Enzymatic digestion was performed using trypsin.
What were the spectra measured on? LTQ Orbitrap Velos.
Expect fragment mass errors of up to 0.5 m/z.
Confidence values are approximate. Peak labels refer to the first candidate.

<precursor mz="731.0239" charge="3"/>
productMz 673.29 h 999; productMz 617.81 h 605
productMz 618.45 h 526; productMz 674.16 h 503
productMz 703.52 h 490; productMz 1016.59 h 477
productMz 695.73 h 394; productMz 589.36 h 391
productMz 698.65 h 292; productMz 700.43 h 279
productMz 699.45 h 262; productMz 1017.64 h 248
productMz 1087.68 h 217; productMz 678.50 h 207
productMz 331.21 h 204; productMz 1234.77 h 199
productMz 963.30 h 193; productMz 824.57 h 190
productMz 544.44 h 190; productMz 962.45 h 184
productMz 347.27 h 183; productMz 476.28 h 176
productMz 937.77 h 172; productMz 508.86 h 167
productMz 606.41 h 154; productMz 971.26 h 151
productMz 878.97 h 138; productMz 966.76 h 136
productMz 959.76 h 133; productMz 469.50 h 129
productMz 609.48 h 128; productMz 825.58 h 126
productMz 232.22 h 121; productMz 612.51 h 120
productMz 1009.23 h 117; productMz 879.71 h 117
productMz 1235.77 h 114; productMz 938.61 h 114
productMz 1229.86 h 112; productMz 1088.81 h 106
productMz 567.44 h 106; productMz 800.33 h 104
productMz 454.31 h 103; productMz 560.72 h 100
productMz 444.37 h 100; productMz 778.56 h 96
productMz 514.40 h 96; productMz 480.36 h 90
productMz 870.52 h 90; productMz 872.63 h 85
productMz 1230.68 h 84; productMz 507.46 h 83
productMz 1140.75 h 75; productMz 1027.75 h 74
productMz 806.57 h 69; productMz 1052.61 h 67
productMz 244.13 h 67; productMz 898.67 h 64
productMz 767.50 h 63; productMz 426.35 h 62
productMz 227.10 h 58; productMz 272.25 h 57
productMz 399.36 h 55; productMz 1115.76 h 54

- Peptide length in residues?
  Peptide length = 18 residues.

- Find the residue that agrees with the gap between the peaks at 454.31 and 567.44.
  Gap 113.13: leucine or isoleucine (L/I), residue mass 113.08.

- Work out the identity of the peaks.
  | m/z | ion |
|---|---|
| 703.52 | b6-H2O |
| 695.73 | y5 |
| 589.36 | b5-NH3 |
| 678.50 | y5-NH3 |
| 824.57 | y6 |
| 937.77 | y7 |
| 606.41 | b5 |
| 971.26 | y16++ |
| 966.76 | b16++ |
| 469.50 | y7++ |
| 825.58 | y6 iso1 |
| 612.51 | y10++ |
| 938.61 | y7 iso1 |
| 567.44 | y4 |
| 454.31 | y3 |
| 507.46 | b4 |
| 1027.75 | y17++ |
| 806.57 | y6-H2O |
| 1052.61 | y8 |

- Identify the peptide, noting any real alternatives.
  HIQQVDC[+57.0215]SGNDLEQLH[+57.0215]IK - good

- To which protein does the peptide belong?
  Nuclear pore complex protein Nup98-Nup96 (NUP98, P52948), residues 1705 to 1722.

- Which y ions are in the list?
  y3, y4, y5, y6, y7, y8, y10, y16 and y17.